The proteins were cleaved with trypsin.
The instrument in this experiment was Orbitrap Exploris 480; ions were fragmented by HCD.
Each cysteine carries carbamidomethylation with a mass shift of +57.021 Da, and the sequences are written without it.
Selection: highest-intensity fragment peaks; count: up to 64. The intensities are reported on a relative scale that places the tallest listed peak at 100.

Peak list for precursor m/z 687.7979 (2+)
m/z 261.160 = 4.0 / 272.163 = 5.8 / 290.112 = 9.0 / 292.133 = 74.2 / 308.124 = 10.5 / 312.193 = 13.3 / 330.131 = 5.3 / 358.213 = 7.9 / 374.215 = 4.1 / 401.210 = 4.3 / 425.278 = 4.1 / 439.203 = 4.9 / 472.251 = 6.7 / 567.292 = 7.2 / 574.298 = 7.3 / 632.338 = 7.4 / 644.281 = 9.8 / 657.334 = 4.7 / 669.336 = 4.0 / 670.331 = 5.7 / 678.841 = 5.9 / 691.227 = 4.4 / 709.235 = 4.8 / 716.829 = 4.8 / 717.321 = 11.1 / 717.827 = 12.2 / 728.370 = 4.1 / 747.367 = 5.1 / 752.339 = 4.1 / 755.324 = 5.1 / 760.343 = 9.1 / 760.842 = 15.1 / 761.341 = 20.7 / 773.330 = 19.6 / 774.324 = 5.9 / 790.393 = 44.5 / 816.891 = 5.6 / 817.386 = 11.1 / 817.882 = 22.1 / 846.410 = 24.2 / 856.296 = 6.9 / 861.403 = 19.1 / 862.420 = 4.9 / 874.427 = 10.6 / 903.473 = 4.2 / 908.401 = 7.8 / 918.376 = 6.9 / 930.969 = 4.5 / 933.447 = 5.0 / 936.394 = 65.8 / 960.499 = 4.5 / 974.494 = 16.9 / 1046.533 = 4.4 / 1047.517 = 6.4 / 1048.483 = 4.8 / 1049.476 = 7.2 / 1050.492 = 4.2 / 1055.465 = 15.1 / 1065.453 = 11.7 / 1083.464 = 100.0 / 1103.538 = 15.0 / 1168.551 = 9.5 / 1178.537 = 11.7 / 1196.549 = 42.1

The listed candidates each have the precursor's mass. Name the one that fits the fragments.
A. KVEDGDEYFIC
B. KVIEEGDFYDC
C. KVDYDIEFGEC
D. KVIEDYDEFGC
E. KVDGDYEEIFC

Option A: KVEDGDEYFIC.

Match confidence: 99%
Interpreted peaks: {"b9": 1083.464, "y2": 292.133, "b8": 936.394, "b10": 1196.549, "b7": 773.330, "a9": 1055.465, "b9-H2O": 1065.453, "b10-H2O": 1178.537, "a10": 1168.551, "a8": 908.401, "b8-H2O": 918.376, "b7-H2O": 755.324, "y3": 439.203, "internal FI": 261.160}